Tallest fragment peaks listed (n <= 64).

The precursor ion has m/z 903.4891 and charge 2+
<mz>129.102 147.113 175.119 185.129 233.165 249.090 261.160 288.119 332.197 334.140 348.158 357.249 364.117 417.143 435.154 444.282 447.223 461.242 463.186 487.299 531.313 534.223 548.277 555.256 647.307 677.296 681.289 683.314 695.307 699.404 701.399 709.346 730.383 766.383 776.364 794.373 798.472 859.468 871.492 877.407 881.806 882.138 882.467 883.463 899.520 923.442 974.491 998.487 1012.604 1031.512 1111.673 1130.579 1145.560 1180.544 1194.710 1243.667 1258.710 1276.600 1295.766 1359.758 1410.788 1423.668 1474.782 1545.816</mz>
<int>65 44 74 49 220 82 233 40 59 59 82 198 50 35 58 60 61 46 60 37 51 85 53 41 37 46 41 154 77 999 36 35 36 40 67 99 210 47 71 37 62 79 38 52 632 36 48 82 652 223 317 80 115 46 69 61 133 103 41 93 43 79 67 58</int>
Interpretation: LFADTM(ox)VITVPASSPIK
P(correct): 0.99
Other candidates: n/a
Modifications: oxidation on M6
Formula: C82H136N18O25S
Monoisotopic mass: 1804.9645 Da
Cleavages seen: 13 of 16
Measured neutral mass: 1804.964 Da
Identified fragments: y1-H2O 129.10, y1 147.11, a2 233.17, internal TM(ox) 249.09, b2 261.16, internal ADT 288.12, b3 332.20, internal FAD 334.14, internal TM(ox)V 348.16, y3 357.25, internal DTM(ox) 364.12, internal ADTM(ox) 435.15, y4 444.28, b4 447.22, internal TM(ox)VI 461.24, internal DTM(ox)V 463.19, y5 531.31, b5 548.28, b6-H2O 677.30, b6 695.31, y7 699.40, a7 766.38, b7-H2O 776.36, b7 794.37, y8 798.47, precursor-CH4SO^2 871.49, y9 899.52, y10 1012.60, y11 1111.67, y12-CH4SO 1194.71, y12 1258.71, y13-CH4SO 1295.77, y13 1359.76, y14-CH4SO 1410.79, y14 1474.78, y15 1545.82
Likely co-fragmented peptide: HAC(cam)NLLDVDAAQGVLVGDSAVDVAAAR (3+, m/z 903.12): y1 175.12, y5 487.30, y7 701.40, b6 709.35, y9 859.47, b8 923.44, y10 974.49, y11 1031.51, y12 1130.58, b11 1180.54, y13 1243.67

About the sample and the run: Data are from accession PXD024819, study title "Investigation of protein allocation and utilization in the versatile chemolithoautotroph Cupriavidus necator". The material is from Cupriavidus necator H16. Sample details: strain: H16 (DSM 428); genome: GCA_000009285.2; material: whole cells; setting: chemostat steady state; medium: minimal medium, ammonium limitation (fructose carbon source); dilution rate: 0.20 per hour. Digestion enzyme: trypsin. Setup: Q Exactive HF, HCD.